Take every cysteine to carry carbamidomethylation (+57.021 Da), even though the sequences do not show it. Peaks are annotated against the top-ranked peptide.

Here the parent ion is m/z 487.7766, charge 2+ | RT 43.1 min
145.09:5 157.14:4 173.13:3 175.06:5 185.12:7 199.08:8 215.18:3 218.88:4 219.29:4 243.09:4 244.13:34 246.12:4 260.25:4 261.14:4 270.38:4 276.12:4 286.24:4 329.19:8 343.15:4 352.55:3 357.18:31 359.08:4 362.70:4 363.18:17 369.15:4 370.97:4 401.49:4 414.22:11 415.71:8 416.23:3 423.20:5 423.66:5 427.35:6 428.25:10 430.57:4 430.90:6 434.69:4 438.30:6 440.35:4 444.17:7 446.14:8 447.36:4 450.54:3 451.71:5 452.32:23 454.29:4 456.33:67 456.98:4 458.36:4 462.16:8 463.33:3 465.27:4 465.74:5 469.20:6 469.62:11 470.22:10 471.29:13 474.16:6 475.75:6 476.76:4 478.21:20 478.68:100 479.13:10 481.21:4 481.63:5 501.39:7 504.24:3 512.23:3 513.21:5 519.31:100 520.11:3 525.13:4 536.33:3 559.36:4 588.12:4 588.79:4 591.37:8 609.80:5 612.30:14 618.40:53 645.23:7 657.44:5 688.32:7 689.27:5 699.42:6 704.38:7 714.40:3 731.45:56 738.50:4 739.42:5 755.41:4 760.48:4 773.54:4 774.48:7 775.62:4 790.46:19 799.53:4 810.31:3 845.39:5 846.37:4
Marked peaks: 145.09 is b2, 244.13 is b3, 276.12 is y2, 329.19 is a4, 357.18 is b4, 363.18 is y3, 415.71 is y8 2+, 428.25 is a5, 438.30 is b5-H2O, 456.33 is b5, 462.16 is y4, 478.68 is precursor-H2O 2+, 513.21 is b6, 519.31 is y5, 520.11 is y5 M+1, 612.30 is b7, 618.40 is y6, 699.42 is b8, 714.40 is y7-NH3, 731.45 is y7
Shortlist:
#1 SGVLVGVSEK	near certain, 99%
Modified residues: none
Error: -5.9 ppm
Share of listed intensity explained: 55%
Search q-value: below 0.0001
Source protein: Sugar phosphate phosphatase (AB1Y20_018980, A0AB34JPQ9)
Position in protein: 365-374
Observed mass: 973.539 Da
Residues the ladder does not order: S1-G2, E9-K10

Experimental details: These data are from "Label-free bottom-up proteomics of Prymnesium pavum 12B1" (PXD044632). The sample analysed here came from Prymnesium parvum. Experimental condition: strain: 12B1; material: lyophilized cell pellet; extract: tryptic peptides (urea/SDS lysate). Protease: trypsin. Fragmentation by CID; spectra measured on Orbitrap Fusion. The fragment scans are low resolution (about ±0.5 m/z).